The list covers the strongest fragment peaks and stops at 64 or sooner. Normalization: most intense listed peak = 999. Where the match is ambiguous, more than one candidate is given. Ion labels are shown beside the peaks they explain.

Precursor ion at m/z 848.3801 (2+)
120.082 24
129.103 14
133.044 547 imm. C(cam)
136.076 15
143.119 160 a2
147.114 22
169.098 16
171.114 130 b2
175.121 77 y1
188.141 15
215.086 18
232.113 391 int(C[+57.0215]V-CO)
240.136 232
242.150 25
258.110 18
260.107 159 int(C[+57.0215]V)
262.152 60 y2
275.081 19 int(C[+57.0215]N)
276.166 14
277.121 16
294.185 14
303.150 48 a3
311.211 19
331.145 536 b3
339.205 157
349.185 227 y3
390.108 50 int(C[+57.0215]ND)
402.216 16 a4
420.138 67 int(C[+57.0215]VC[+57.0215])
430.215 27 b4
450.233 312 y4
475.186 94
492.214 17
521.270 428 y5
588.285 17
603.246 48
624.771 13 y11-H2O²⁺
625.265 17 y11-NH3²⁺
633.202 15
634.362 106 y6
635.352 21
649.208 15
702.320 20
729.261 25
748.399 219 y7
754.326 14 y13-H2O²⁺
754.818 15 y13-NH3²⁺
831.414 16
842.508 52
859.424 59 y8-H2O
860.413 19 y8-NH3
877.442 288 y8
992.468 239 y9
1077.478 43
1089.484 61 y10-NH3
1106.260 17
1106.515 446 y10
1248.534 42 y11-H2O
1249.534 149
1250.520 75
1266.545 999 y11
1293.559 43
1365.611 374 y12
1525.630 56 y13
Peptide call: GIC[+57.0215]VC[+57.0215]NDENLATSSR
Reliability: 50%
Runners-up: GIC[+57.0215]VC[+57.0215]NDENIATSSR 50%

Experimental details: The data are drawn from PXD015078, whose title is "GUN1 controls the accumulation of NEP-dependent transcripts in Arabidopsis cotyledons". The sample derives from Arabidopsis thaliana. Recorded for this sample: strain: Col-0; genotype: wild type; material: seedlings (cotyledons); treatment: lincomycin; time: 6 days after sowing; extract: soluble protein fraction. Proteolysis: trypsin. What were the spectra measured on? Q Exactive.